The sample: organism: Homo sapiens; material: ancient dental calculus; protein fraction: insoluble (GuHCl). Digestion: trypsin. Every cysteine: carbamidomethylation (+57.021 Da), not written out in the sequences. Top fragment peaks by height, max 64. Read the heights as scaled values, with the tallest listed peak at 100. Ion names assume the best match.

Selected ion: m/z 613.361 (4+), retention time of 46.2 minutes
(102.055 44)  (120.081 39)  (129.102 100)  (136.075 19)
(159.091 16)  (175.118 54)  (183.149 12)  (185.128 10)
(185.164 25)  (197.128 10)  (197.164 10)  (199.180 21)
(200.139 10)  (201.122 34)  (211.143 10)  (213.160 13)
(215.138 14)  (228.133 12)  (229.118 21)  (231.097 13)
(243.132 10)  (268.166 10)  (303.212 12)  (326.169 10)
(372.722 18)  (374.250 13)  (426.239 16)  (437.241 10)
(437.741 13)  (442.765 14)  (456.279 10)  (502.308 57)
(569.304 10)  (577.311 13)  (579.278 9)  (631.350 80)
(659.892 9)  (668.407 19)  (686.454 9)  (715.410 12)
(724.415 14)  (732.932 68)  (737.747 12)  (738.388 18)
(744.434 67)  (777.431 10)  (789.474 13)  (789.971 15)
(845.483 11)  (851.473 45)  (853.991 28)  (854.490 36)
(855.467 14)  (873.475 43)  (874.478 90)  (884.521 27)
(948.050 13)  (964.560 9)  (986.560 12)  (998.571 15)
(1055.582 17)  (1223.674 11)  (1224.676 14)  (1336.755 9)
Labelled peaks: 175.118 -> y1 +R | 303.212 -> y2 +K | 374.250 -> y3 +A | 502.308 -> y4 +Q | 631.350 -> y5 +E | 744.434 -> y6 +I | 372.722 -> y6^2 | 873.475 -> y7 +E | 437.241 -> y7^2 | 986.560 -> y8 +I | 1055.582 -> y17^2 | 456.279 -> b4 | 668.407 -> b11^2 | 732.932 -> b12^2 +E | 789.474 -> b13^2 +I | 853.991 -> b14^2 +E | 855.467 -> y7-H2O | 659.892 -> b11-NH3^2 | 724.415 -> b12-NH3^2 | 845.483 -> b14-NH3^2 | 183.149 -> int(PL-CO) | 185.164 -> int(LV-CO) | 200.139 -> int(AK) | 211.143 -> int(PL) | 213.160 -> int(LV) | 215.138 -> int(LE-CO) | 243.132 -> int(LE) | 102.055 -> imm. E | 159.091 -> imm. W | 789.971 -> b13^2+i | 854.490 -> b14^2+i
Possible peptides:
#1 KLVDTWLRPLLEIEIEQAKR - confident
Mods: none | Chemical formula: C112H188N30O31 | Calculated mass: 2449.4057 Da | Explained intensity: 53% | Bonds covered: 11 of 19 | Stretches of unproven order: K1-V3, T5-L11
Probably mixed in: INRPEQLIPSLLSAMR (3+), giving 228.133 -> b2 | 577.311 -> y5 | 738.388 -> b6 | 777.431 -> y7 | 851.473 -> b7 | 874.478 -> y8 | 964.560 -> b8